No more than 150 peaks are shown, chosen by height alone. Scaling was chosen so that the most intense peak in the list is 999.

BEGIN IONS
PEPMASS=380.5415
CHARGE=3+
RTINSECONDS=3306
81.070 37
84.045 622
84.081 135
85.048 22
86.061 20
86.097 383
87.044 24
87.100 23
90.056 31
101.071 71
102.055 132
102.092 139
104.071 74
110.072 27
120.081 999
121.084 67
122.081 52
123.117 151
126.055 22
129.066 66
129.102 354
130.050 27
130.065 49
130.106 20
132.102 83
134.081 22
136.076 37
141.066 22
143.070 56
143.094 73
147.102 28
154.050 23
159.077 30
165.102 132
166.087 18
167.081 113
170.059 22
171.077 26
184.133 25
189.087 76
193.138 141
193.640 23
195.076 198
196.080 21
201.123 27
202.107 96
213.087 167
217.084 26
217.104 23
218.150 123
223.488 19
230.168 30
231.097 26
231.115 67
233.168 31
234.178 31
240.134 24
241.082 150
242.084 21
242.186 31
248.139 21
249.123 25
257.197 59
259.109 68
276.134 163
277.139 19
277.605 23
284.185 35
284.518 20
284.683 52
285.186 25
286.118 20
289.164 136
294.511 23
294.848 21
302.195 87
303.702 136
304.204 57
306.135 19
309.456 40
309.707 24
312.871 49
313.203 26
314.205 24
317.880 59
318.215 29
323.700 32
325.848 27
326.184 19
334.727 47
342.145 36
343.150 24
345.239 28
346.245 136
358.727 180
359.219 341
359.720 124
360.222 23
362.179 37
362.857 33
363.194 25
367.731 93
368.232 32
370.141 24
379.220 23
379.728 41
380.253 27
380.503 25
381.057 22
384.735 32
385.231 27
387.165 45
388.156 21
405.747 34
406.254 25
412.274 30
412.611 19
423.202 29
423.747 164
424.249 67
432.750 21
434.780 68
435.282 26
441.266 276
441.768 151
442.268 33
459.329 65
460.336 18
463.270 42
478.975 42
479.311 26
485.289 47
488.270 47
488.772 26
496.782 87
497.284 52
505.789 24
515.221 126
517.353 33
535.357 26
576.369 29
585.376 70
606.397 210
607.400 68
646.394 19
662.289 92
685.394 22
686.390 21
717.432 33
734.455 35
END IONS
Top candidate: EEFQFIKKA
Probability correct: 0.99
Modified residues: none | Theoretical neutral mass: 1138.6023 Da | Source protein: Microfibrillar-associated protein 1 (MFAP1, P55081) | Neutral mass: 1138.603 Da | Order not shown by the fragments: none
Fragment ions: imm E-H2O at 84.045; imm K-NH3 at 84.081; imm E-H2O isotope at 85.048; imm L/I at 86.097; imm L/I isotope at 87.100; y(1) at 90.056; imm Q at 101.071; a(1) at 102.055; imm F at 120.081; imm F isotope at 121.084; y(2)-NH3 at 201.123; y(2) at 218.150; y(4)(2+) at 230.168; a(2) at 231.097; b(2)-H2O at 241.082; b(2)-H2O isotope at 242.084; y(7)(3+) at 294.511; y(7)(3+) isotope at 294.848; y(5)(2+) at 303.702; y(5)(2+) isotope at 304.204; y(3) at 346.245; y(6)-NH3(2+) at 359.219; y(6)-NH3(2+) isotope at 359.720; y(6)-NH3(2+) 2nd isotope at 360.222; y(6)(2+) at 367.731; y(6)(2+) isotope at 368.232; internal FQF at 423.202; y(7)-NH3(2+) at 432.750; y(7)(2+) at 441.266; y(7)(2+) isotope at 441.768; y(7)(2+) 2nd isotope at 442.268; y(4) at 459.329; y(4) isotope at 460.336; y(8)-H2O(2+) at 496.782; y(8)-H2O(2+) isotope at 497.284; y(8)(2+) at 505.789; internal FIKK at 517.353; y(5) at 606.397; y(5) isotope at 607.400; y(6)-NH3 at 717.432; y(6) at 734.455

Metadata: Species: Homo sapiens. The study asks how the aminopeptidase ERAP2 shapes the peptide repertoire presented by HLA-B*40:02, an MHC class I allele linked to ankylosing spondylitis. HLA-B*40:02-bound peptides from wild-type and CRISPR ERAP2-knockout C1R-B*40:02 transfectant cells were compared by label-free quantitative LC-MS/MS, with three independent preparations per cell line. Sample conditions: strain: HMy2.C1R transfected with HLA-B*40:02; material: B lymphoblastoid cells; extract: HLA class I-bound peptides (W6/32 immunoaffinity, acid elution). The experiment did not involve protease digestion of the sample. Instrument: Q Exactive; fragmentation: HCD.